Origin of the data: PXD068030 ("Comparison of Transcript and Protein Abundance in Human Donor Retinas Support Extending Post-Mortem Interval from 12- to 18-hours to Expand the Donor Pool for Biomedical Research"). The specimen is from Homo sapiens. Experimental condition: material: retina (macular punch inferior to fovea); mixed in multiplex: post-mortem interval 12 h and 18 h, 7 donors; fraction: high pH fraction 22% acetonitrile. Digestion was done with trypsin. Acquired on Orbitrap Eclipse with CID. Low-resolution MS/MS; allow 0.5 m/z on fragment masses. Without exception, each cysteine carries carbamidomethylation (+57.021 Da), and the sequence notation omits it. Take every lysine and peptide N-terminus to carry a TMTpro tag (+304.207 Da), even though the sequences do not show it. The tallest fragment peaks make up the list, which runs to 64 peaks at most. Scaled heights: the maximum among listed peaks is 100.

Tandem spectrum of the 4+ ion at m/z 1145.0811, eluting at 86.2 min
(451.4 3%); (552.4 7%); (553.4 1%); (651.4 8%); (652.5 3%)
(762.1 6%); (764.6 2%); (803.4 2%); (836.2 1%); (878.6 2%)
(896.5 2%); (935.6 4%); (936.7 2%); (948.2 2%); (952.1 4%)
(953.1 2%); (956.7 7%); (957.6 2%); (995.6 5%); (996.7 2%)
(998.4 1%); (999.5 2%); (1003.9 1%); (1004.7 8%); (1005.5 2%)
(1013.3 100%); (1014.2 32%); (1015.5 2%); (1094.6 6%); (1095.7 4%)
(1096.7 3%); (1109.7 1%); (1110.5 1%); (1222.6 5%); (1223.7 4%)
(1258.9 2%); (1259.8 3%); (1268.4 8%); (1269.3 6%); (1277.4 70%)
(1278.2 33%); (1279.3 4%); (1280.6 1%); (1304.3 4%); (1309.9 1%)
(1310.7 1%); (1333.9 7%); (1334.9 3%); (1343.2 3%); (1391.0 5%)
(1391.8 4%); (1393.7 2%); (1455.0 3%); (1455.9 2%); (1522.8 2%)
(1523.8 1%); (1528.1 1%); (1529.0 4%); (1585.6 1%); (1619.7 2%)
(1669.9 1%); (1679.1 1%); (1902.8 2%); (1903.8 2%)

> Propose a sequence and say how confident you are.
1. NTFTQVVQGNEFQNIPGEQVTEEQFTDEQGNIVTK: very high, 99%

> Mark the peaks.
b15^2 at 1013.3 | y20^2 at 1277.4 | y3 at 651.4 | y2 at 552.4 | y21^2 at 1333.9 | b7 at 1094.6 | b6 at 995.6 | b8 at 1222.6 | y22^2 at 1391.0 | y6 at 935.6 | b7 M+1 at 1095.7 | b8 M+1 at 1223.7 | y23^2 at 1455.0 | y3 M+1 at 652.5 | y1 at 451.4 | y6 M+1 at 936.7 | b6 M+1 at 996.7 | b5 at 896.5 | b11 at 1522.8 | y4 at 764.6 | y2 M+1 at 553.4 | b11 M+1 at 1523.8

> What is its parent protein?
Ankyrin-1 (ANK1, P16157), residues 1791 to 1825.

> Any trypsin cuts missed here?
Missed sites: 0.